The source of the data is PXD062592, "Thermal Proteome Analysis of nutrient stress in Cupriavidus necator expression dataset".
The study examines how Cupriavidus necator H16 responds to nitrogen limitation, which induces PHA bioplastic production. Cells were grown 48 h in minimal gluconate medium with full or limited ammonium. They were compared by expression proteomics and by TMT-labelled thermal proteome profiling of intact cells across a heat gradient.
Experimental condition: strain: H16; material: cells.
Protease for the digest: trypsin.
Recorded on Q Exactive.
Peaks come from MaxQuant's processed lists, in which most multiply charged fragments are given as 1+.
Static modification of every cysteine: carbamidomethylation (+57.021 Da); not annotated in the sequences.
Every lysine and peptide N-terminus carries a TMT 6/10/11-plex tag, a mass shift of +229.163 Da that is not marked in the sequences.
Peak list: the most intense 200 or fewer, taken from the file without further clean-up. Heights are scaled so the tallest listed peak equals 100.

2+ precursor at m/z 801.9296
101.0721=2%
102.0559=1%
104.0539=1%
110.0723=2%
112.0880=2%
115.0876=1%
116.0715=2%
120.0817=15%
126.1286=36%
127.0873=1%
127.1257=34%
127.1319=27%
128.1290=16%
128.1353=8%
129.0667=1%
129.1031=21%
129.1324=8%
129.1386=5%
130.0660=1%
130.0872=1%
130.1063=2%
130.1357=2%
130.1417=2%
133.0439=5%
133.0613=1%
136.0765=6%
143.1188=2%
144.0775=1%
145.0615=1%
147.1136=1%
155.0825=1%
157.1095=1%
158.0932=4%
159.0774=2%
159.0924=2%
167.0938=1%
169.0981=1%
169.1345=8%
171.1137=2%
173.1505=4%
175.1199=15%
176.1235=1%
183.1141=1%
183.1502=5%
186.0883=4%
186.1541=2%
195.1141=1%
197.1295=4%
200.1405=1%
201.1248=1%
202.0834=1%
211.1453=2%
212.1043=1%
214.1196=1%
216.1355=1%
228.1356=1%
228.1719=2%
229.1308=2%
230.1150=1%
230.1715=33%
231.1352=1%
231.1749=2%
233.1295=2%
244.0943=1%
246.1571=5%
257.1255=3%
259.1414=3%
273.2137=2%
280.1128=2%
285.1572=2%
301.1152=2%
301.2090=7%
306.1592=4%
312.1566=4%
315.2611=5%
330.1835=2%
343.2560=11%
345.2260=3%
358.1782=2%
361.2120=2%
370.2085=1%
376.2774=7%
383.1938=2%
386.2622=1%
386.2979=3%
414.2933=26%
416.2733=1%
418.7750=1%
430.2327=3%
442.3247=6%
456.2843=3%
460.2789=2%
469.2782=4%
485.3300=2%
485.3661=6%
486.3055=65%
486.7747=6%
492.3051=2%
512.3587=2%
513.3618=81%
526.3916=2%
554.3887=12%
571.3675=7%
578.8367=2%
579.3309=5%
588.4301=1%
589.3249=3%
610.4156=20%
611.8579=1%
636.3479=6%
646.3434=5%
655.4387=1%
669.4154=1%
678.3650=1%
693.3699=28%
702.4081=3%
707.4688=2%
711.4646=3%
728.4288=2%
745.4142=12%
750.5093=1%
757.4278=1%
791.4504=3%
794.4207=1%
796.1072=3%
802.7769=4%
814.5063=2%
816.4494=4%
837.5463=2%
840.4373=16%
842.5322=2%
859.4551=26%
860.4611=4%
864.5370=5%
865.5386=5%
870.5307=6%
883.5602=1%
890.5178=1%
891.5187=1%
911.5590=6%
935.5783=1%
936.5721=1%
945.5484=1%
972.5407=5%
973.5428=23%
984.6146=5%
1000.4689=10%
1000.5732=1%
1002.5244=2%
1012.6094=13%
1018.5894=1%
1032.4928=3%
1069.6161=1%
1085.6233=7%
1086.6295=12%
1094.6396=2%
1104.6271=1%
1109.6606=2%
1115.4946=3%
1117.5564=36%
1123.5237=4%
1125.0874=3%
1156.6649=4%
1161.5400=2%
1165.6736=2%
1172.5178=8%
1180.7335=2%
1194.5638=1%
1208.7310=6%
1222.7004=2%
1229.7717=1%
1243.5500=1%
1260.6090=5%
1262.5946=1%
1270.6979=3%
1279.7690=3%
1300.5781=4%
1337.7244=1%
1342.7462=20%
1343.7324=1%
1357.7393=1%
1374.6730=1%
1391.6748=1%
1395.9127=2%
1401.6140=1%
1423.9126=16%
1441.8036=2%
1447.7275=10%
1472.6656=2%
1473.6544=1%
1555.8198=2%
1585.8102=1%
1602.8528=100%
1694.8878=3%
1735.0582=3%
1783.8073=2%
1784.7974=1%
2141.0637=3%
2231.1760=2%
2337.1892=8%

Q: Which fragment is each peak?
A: 175.1199: y1, 486.3055: y4, 1032.4928: y8, 1161.5400: y9, 1260.6090: y10, 343.2560: b1, 442.3247: b2, 571.3675: b3, 702.4081: b4, 816.4494: b5, 1002.5244: b6, 1117.5564: b7, 157.1095: y1-H2O, 158.0932: y1-NH3, 259.1414: y2-NH3, 469.2782: y4-NH3, 315.2611: a1, 1602.8528: parent, 102.0559: immonium E, 104.0539: immonium M, 112.0880: immonium R-NH3, 159.0924: immonium W, 230.1715: tag ion, 126.1286: tag reporter, 127.1257: tag reporter, 127.1319: tag reporter, 128.1290: tag reporter, 128.1353: tag reporter, 129.1324: tag reporter, 129.1386: tag reporter, 130.1357: tag reporter, 130.1417: tag reporter, 176.1235: y1+i, 231.1749: tag ion+i

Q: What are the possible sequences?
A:
  LVEMNWDPITR: almost certain

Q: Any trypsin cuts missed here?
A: No site was missed.

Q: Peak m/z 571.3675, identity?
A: The peak at m/z 571.3675 is b3: the first 3 residues (LVE), charge 1+.